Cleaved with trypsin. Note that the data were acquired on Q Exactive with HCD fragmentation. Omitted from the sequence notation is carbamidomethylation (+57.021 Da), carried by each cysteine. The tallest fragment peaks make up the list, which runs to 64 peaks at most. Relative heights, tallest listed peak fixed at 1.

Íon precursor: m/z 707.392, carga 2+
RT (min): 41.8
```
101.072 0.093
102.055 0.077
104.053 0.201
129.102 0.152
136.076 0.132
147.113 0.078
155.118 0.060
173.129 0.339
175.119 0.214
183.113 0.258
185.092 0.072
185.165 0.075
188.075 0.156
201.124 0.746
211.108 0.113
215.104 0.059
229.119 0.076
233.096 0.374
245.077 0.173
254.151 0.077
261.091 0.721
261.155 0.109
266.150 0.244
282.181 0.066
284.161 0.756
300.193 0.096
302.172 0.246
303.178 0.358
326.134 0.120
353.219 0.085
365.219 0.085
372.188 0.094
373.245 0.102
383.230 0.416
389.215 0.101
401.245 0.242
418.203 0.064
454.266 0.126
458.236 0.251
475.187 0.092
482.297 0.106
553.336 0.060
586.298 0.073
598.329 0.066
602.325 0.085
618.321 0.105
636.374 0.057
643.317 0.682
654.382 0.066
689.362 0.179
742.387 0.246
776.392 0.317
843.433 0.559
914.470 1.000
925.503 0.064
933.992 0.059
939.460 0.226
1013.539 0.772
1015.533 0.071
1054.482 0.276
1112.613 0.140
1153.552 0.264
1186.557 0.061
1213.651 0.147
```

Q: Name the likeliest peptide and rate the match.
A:
* VTTVVATVGQGPER, 0.99

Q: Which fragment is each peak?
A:
y1: 175.119
y4: 458.236
y5: 586.298
y6: 643.317
y7: 742.387
y8: 843.433
y9: 914.470
y10: 1013.539
y11: 1112.613
y12: 1213.651
b2: 201.124
b3: 302.172
y12-H2O²⁺: 598.329
b2-H2O: 183.113
b3-H2O: 284.161
b4-H2O: 383.230
b5-H2O: 482.297
b6-H2O: 553.336
b7-H2O: 654.382
a2: 173.129
internal TVV-H2O: 282.181
internal TVV: 300.193
immonium Q: 101.072
immonium E: 102.055

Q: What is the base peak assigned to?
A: m/z 914.470 = y9; the last 9 residues (ATVGQGPER), charge 1+.